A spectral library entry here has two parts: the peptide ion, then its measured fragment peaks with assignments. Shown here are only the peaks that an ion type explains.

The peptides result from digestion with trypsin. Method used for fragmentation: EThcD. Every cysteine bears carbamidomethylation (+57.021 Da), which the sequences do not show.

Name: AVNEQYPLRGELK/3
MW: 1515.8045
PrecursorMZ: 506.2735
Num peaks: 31
129.102 6 y1-H2O
143.117 9 a2
171.112 28 b2
244.178 9 z2
260.196 8 y2
371.228 6 y3-H2O
430.242 12 z4
431.224 16 c4
446.260 6 y4
449.573 5 y11+++
449.908 8 y11+++ 13C
500.269 6 precursor-H2O+++
500.602 7 precursor-NH3+++
544.306 5 z9++
552.311 5 y9++
559.282 38 c5
586.343 13 z5
608.825 14 z10++
609.327 16 z10++ 13C
616.833 9 y10++
665.845 6 z11++
673.856 100 y11++
694.368 32 c12++
715.380 6 z12++
932.481 22 c8
959.543 45 z8
975.559 8 y8
1087.600 19 z9
1088.593 28 c9
1145.605 40 c10
1274.649 22 c11
Confidence in the match: high

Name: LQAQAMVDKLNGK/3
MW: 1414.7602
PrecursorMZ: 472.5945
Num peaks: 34
188.115 3 z2
189.123 4 z2+H
225.123 3 b2-NH3
242.149 14 b2
302.158 4 z3
415.241 5 z4
441.245 3 b4
456.281 7 VDKL internal
458.272 38 c4
466.918 4 precursor-NH3+++
529.309 34 c5
543.337 18 z5
552.298 3 y10++
587.815 22 y11++
606.826 4 b11++
643.845 100 c12++
658.364 17 z6
660.349 13 c6
674.384 3 y6
757.432 15 z7
759.418 32 c7
874.444 22 c8
888.474 31 z8
904.493 6 y8
959.510 40 z9
975.529 8 y9
1002.540 32 c9
1087.568 5 z10
1115.624 38 c10
1158.604 3 z11
1228.658 5 c11-H
1229.658 7 c11
1286.689 10 c12
1287.686 15 c12 13C
Confidence in the match: high

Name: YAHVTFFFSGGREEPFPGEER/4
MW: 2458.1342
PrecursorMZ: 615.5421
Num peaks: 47
159.100 7 z1
175.119 5 y1
207.113 7 a2
235.107 6 b2
294.143 67 y5++
389.193 7 c3
416.200 8 y7++
433.714 9 b7++
488.262 6 c4
507.249 9 b8++
507.748 11 b8++ 13C
531.915 11 y14+++
543.588 6 b14+++
543.923 10 b14+++ 13C
550.764 13 b9++
587.277 74 y5
589.309 30 c5
611.037 6 precursor-H2O++++
611.290 41 precursor-NH3++++
611.540 17 precursor-NH3++++ 13C
624.962 43 b16+++
651.802 11 y11++
672.310 11 z12++
680.317 22 y12++
694.349 16 c12++
715.821 11 z13++
718.329 11 z6
723.834 30 y13++
734.347 8 y6
736.377 12 c6
758.869 58 c13++
789.358 12 z14++
862.891 21 z15++
863.400 32 b15++
871.916 23 c15++
936.427 24 z16++
936.934 100 b16++
944.424 27 z8
986.951 11 z17++
987.449 20 z17++ 13C
1022.490 26 c18++
1036.484 19 z18++
1074.470 8 z9+H
1087.008 26 c19++
1105.014 39 z19++
1140.532 8 z20++
1151.529 31 c20++
Confidence in the match: high